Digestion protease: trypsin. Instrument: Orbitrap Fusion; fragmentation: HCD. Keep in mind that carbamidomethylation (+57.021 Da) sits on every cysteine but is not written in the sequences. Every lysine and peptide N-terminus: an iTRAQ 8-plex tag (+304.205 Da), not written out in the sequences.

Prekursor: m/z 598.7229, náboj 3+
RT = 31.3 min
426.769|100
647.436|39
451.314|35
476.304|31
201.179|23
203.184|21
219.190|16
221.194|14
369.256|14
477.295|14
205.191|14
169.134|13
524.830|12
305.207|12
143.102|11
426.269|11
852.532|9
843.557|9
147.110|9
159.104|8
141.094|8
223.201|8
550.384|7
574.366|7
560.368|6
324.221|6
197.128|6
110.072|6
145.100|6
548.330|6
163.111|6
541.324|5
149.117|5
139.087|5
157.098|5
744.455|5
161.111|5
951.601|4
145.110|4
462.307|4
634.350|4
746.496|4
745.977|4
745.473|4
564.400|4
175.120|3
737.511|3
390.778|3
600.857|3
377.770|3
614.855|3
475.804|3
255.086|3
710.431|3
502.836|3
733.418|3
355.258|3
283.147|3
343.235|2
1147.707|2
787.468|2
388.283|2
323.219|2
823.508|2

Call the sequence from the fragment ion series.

The neutral mass of the precursor (m/z 598.7229, 3+) is 1793.147 Da.

y ladder as read from the C-terminus, with water plus a proton (19.018) as the base:
y1 451.314: +432.296 = K(+304.21)
y2 550.384: +99.070 = V
y3 647.436: +97.052 = P
y4 746.496: +99.060 = V
y5 843.557: +97.061 = P
Step from the final y ion to the whole peptide (MH+): 950.60 = a stretch that the mass alone does not identify

b-ion series, N-terminus onward, starting at 1.007 (a proton):
b1 737.511: +736.504 = K(+304.21) with the terminal +304.21
b2 852.532: +115.021 = D
b3 951.601: +99.069 = V
b5 1147.707: +196.106 = a gap (could be P + V, in either order)
Going from the last b ion to the whole peptide (MH+ minus water): 628.44 = a stretch that the mass alone does not identify

For the matched peptide, KDVPVPVK, the calculated mass is 1793.154 Da.

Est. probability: 99%
Annotated peaks:
mz,ion
426.77,b2^2+
647.44,y3
451.31,y1
476.30,b3^2+
369.26,b1^2+
169.13,internal-VP-28
524.83,b4^2+
305.21,whole tag
852.53,b2
843.56,y5
550.38,y2
574.37,b5^2+
324.22,y3^2+
197.13,internal-VP
951.60,b3
746.50,y4
737.51,b1
1147.71,b5